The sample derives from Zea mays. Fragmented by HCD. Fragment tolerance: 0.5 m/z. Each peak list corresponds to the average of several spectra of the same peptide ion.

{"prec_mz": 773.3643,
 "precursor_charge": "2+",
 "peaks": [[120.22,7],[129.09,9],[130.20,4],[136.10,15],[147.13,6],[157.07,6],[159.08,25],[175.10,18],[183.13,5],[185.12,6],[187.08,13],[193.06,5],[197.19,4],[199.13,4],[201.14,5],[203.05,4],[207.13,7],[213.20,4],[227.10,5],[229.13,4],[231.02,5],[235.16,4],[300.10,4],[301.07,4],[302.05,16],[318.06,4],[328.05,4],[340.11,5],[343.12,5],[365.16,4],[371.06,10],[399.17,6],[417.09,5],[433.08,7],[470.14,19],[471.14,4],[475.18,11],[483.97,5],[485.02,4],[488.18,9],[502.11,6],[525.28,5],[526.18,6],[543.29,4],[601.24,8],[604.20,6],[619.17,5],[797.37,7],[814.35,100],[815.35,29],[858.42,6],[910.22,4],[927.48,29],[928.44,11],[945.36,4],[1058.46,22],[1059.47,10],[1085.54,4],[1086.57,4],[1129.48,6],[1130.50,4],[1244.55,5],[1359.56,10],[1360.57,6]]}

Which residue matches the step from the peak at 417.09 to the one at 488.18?
The residue mass of alanine (A) is 71.04, which matches the gap of 71.09.

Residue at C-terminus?
R, arginine.

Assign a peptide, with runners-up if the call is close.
{"SVDDAMLPLEANDR": 0.99}

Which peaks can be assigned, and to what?
175.10 → y1
475.18 → y4
604.20 → y5
814.35 → y7
927.48 → y8
1058.46 → y9
1129.48 → y10
1244.55 → y11
1359.56 → y12
187.08 → b2
302.05 → b3
417.09 → b4
488.18 → b5
619.17 → b6
157.07 → y1-H2O
797.37 → y7-NH3
399.17 → b4-H2O
470.14 → b5-H2O
601.24 → b6-H2O
159.08 → a2
815.35 → y7 isotope
928.44 → y8 isotope
1059.47 → y9 isotope
1130.50 → y10 isotope
1360.57 → y12 isotope